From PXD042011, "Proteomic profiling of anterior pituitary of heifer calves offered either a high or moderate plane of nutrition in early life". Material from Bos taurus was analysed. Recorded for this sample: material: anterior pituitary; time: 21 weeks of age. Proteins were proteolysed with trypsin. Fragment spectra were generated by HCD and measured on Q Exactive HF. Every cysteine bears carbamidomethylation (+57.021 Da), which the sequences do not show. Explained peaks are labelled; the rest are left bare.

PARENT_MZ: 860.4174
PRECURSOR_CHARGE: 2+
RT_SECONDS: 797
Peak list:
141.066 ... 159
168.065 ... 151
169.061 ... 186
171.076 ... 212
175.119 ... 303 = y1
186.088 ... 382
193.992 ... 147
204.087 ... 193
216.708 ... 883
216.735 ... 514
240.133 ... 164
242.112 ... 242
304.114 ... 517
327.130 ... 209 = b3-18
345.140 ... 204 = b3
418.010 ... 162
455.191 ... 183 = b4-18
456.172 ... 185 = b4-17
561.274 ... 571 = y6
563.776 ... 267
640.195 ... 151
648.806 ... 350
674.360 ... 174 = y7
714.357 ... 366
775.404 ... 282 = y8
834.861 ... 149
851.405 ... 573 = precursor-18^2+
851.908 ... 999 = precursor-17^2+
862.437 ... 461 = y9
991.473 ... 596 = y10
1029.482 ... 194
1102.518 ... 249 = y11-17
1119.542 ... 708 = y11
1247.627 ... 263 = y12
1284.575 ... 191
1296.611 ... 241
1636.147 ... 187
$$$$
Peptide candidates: {"QDTQKQESTLGGGTNR": "confident"}
Theoretical neutral mass: 1718.8184 Da; Precursor mass error: +1.1 ppm; Protein match: Collagen alpha-1(XIV) chain (COL14A1, E1BA17); Protein positions: 965-980; Measured neutral mass: 1718.820 Da; Order not fixed by the main ion series: Q1-T3, G11-N15